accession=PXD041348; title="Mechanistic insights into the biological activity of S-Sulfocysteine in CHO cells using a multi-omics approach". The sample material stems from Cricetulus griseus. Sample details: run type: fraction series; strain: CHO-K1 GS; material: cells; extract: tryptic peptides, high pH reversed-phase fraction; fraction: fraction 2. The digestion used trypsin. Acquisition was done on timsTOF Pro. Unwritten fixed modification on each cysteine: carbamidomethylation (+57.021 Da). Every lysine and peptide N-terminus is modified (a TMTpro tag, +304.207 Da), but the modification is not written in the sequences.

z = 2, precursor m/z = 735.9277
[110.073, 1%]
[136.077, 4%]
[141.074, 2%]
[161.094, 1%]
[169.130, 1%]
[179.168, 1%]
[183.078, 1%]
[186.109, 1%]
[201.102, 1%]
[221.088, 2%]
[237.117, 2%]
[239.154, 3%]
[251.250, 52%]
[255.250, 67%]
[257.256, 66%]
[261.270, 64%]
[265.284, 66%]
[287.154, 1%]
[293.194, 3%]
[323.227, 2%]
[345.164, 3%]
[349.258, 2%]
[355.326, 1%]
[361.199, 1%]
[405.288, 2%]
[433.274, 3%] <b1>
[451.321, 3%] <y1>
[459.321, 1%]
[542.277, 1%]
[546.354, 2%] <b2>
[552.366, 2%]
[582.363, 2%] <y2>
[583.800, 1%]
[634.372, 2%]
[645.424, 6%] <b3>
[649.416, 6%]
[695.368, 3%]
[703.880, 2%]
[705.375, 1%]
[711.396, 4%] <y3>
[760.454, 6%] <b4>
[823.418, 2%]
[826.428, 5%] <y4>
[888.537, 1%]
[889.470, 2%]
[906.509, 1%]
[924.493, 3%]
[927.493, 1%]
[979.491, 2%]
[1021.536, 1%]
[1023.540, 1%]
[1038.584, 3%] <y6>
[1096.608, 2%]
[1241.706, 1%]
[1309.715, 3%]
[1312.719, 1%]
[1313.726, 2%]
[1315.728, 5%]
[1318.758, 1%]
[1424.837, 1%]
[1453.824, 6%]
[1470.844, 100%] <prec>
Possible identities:
#1 QLVDEMK, 0.90
Chemical formula: C52[13C]14H113N11[15N]4O19S | Calculated monoisotopic mass: 1469.8409 Da | Error: -0.0 ppm | Backbone bonds with an ion: 6 of 6 | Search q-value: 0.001 | Measured neutral mass: 1469.841 Da | Stretches of unproven order: none